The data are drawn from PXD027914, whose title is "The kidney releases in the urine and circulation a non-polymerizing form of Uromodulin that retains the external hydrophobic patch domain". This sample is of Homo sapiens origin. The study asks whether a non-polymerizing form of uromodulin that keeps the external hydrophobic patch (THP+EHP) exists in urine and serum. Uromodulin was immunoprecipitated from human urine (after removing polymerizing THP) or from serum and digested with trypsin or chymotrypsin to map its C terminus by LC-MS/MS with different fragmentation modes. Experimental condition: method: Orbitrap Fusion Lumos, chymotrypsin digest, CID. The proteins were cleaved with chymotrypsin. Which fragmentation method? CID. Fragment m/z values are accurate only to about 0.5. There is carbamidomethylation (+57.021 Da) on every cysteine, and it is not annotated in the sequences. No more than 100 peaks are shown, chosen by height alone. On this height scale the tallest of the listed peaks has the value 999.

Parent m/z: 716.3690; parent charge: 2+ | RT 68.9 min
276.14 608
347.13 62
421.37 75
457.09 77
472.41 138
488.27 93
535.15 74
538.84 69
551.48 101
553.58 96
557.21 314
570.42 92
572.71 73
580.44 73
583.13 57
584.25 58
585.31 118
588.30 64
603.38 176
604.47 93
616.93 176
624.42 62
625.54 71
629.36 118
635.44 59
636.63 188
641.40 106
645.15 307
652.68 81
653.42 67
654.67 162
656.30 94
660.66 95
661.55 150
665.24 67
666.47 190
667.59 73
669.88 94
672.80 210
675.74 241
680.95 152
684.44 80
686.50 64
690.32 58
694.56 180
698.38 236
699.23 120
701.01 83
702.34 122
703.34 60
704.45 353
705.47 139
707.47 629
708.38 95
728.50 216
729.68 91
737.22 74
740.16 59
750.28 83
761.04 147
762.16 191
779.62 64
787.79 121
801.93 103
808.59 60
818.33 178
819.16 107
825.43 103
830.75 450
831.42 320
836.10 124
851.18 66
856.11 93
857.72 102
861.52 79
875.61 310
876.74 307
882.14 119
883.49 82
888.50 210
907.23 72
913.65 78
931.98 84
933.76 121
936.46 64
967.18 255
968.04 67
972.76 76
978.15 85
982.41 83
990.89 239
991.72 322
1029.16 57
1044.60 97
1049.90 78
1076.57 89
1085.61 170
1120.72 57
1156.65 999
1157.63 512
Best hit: ASTKGPSVFPLAPC
Certainty: very high
Modifications: only the fixed ones | Precursor error: +0.5 ppm | Explained intensity: 32% | Backbone bonds with an ion: 7 of 13 | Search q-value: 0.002 | Observed mass: 1430.723 Da
Fragment assignments: 276.14 = y2, 347.13 = y3, 557.21 = y5, 704.45 = y6, 1044.60 = y10, 680.95 = y13(2+), 629.36 = b7, 728.50 = b8, 875.61 = b9, 1085.61 = b11, 1156.65 = b12, 707.47 = precursor-H2O(2+), 705.47 = y6 M+1, 729.68 = b8 M+1, 1157.63 = b12 M+1